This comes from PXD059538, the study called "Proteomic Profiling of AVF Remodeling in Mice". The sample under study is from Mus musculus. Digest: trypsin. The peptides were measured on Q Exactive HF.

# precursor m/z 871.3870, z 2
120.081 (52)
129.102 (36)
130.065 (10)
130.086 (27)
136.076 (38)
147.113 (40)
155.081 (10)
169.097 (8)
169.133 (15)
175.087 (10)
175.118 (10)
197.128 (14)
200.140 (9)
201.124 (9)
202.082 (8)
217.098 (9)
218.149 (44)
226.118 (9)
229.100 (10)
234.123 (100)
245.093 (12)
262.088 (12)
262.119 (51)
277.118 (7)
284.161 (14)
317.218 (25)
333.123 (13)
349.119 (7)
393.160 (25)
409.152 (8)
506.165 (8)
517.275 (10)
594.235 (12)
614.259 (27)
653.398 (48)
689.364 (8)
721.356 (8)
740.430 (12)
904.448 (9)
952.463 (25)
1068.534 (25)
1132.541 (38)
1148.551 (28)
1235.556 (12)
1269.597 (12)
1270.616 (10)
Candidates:
1) NFM[Oxidation]NSPM[Oxidation]AQADWVAK - fairly high
Modifications: oxidation on M3 and oxidation on M7
Chemical formula: C75H112N20O24S2
Theoretical neutral mass: 1740.7600 Da
Error: -0.3 ppm
Matched intensity: 53%
Bonds covered: 7 of 14
Source protein: Myosin-11 (Myh11, O08638)
Location: 19-33
Observed mass: 1740.759 Da
Assigned peaks:
| m/z | ion |
|---|---|
| 234.123 | a2 |
| 120.081 | Imm-F |
| 262.119 | b2 |
| 218.149 | y2 |
| 147.113 | y1 |
| 1132.541 | y10 |
| 129.102 | y1-H2O |
| 130.086 | y1-NH3 |
| 317.218 | y3 |
| 262.088 | internal M[Oxidation]N |
| 245.093 | b2-NH3 |
| 201.124 | y2-NH3 |
| 200.140 | y2-H2O |
| 689.364 | y6 |
| 202.082 | internal NS |
| 506.165 | b4-NH3 |
| 409.152 | b3 |
| 349.119 | internal M[Oxidation]NS |